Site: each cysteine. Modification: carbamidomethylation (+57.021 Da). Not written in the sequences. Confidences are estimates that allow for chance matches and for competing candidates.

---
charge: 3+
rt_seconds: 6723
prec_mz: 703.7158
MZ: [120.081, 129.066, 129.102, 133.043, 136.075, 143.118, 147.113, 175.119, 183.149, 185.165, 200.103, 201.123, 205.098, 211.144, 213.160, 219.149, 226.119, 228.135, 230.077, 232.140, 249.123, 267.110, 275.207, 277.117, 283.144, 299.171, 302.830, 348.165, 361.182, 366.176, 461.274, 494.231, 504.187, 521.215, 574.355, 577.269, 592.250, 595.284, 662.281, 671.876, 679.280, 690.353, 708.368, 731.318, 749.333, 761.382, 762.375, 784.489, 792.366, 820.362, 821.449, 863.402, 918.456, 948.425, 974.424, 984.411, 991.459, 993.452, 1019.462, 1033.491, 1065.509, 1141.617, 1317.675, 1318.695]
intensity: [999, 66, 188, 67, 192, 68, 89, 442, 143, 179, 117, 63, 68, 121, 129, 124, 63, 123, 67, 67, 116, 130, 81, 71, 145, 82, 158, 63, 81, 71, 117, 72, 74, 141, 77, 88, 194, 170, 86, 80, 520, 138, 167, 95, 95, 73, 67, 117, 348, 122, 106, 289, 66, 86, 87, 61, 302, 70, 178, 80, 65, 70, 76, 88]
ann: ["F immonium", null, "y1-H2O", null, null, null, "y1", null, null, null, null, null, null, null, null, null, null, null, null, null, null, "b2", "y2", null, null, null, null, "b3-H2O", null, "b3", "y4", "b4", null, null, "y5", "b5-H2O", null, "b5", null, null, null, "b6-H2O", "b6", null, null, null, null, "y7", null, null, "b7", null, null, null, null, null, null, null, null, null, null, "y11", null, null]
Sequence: HEVQTLLFGADNPLIADKK (99%)
Matched intensity: 31%
From protein: Aminotransferase (tyrB, B4EYI8)
Taxon: Proteus mirabilis
Residues the ladder does not order: H1-E2, G9-N12, P13-L14, A16-D17
Probable co-eluting peptide: LPSCGFSAQAVQAISACGER, 3+, precursor 703.67. Ions: y1 175.119, b2 211.144, y3 361.182, y4 521.215, y5 592.250, y6 679.280, b7 749.333, y7 792.366, b8 820.362, y8 863.402, b9 948.425, y9 991.459, b10 1019.462

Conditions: Species listed for the study: Candida albicans and Proteus mirabilis HI4320. Pellets were bead-beaten in SDS lysis buffer; supernatants were concentrated on C4 SPE. Proteins were reduced, alkylated, acetone-precipitated and digested with trypsin/LysC. Nano-LC on a 50 cm C18 column, positive ESI, Q Exactive HF data-dependent Top15 HCD, label-free. Sample details: strain: HI4320; medium: KBM cell culture medium; treatment: none (unconditioned medium); time: 5 h. Digestion protease: trypsin. Instrument used: Q Exactive HF.